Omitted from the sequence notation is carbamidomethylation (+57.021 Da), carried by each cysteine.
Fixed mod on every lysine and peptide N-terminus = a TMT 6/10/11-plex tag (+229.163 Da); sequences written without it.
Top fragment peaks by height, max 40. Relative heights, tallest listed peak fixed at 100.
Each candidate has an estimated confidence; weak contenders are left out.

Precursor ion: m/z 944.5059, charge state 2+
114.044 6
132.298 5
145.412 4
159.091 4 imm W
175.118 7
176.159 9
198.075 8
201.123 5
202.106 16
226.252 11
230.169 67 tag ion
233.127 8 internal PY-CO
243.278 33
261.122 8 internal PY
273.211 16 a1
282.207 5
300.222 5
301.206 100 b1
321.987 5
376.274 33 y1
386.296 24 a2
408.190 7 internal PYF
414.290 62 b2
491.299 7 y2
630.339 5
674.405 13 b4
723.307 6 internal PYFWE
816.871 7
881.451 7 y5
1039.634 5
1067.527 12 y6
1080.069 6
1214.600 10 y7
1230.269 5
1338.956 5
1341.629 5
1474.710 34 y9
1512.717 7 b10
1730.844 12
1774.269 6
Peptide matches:
#1 AIPYFWENFDK: 99%
Calculated monoisotopic mass: 1886.9973 Da | Intensity explained: 71% | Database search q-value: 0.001 | Residues the ladder does not order: P3-Y4, E7-F9

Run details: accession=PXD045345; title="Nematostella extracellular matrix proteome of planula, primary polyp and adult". Sampled organism(s): Nematostella vectensis. The protease here was trypsin. The spectra were recorded on Q Exactive.